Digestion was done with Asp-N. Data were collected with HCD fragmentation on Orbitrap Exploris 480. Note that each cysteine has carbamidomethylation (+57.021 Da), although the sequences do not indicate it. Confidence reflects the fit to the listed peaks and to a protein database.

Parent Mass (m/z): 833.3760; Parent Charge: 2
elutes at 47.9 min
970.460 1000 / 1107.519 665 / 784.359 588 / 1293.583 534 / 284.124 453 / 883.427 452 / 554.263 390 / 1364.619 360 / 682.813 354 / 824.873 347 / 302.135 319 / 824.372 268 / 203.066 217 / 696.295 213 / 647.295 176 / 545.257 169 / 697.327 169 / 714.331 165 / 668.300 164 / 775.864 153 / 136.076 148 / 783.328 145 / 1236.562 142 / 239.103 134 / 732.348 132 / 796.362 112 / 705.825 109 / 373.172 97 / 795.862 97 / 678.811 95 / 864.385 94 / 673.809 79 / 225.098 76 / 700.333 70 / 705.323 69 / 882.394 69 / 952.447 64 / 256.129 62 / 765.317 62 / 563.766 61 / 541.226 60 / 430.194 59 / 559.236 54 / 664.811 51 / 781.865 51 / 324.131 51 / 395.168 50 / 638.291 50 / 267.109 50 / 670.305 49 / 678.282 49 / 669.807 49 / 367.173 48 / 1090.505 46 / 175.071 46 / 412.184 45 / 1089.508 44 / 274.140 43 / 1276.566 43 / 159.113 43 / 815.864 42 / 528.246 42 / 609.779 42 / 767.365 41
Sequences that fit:
  DSVAGEHSVSGRSSAYG | 99%
Modified residues: none | Elemental formula: C67H104N22O28 | Precursor neutral mass: 1664.737 Da
Peak identities: {"136.076": "immonium Y", "175.071": "a2", "203.066": "b2", "225.098": "HS internal", "239.103": "y2", "267.109": "EH internal", "274.140": "a3", "284.124": "b3-H2O", "302.135": "b3", "324.131": "GEH internal", "373.172": "b4", "395.168": "AGEH internal", "412.184": "b5-H2O", "430.194": "b5", "541.226": "b6-H2O", "545.257": "y11-H2O++", "554.263": "y11++", "559.236": "b6", "609.779": "y12-H2O++", "638.291": "y13-H2O++", "647.295": "y13++", "668.300": "a7", "669.807": "b14-H2O++", "670.305": "b14-H2O++ isotope", "673.809": "y14-H2O++", "678.282": "b7-H2O", "678.811": "b14++", "682.813": "y14++", "696.295": "b7", "697.327": "y7", "705.323": "b15-H2O++", "705.825": "b15-H2O++ isotope", "714.331": "b15++", "732.348": "y15++", "765.317": "b8-H2O", "775.864": "y16++", "783.328": "b8", "784.359": "y8", "795.862": "b16++", "796.362": "b16++ isotope", "824.372": "precursor-H2O++", "824.873": "precursor-H2O++ isotope", "864.385": "b9-H2O", "882.394": "b9", "883.427": "y9", "952.447": "y10-H2O", "970.460": "y10", "1089.508": "y11-H2O", "1090.505": "y11-H2O isotope", "1107.519": "y11", "1236.562": "y12", "1276.566": "y13-NH3", "1293.583": "y13", "1364.619": "y14"}